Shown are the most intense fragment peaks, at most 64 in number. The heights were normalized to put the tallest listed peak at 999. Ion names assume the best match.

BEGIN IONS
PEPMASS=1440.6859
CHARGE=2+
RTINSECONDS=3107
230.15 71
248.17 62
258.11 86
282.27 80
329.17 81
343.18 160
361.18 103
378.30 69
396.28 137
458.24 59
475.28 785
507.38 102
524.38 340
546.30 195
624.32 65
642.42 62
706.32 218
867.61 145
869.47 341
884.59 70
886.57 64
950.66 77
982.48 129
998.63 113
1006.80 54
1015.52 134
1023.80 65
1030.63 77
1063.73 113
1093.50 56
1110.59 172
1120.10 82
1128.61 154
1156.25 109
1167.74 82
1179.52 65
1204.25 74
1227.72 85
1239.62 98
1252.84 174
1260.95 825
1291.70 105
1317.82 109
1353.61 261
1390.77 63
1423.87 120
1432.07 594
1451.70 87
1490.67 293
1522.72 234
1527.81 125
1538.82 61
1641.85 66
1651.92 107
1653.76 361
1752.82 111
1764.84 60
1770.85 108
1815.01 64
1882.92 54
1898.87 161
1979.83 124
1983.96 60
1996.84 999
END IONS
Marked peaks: y3 at 378.30, y4 at 475.28, y5 at 546.30, y6 at 706.32, y7 at 869.47, y8 at 982.48, y10 at 1239.62, y11 at 1353.61, y12 at 1490.67, y13 at 1653.76, y14 at 1752.82, y15^2 at 950.66, y16 at 1996.84, y18^2 at 1120.10, y21^2 at 1260.95, b2 at 248.17, b3 at 361.18, b6 at 642.42, b8 at 884.59, b10 at 1128.61, b11 at 1227.72, b12 at 1390.77, b13 at 1527.81, b14 at 1641.85, b15 at 1770.85, b16 at 1898.87, y9-17 at 1093.50, y15-17 at 1882.92, y16-17 at 1979.83, b2-18 at 230.15, b3-18 at 343.18, b6-18 at 624.32, b8-17 at 867.61, a17 at 1983.96, b10-18 or y9 at 1110.59, precursor-18^2 at 1432.07
Sequence: C[Carbamidomethyl]SIPLANKPFVYHNEQIYC[Carbamidomethyl]APC[Carbamidomethyl]AK (confidence 99%)
Theoretical neutral mass: 2879.3557 Da; Explained intensity: 71%; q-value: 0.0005; Protein match: Four and a half LIM domains protein 1 (FHL1, A0A6J0V5X6); Measured neutral mass: 2879.357 Da

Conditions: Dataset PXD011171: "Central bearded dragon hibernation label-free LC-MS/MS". The origin of the sample is Pogona vitticeps. Digestion was done with trypsin. What were the spectra measured on? Orbitrap Fusion Lumos. Fragment tolerance: 0.5 m/z.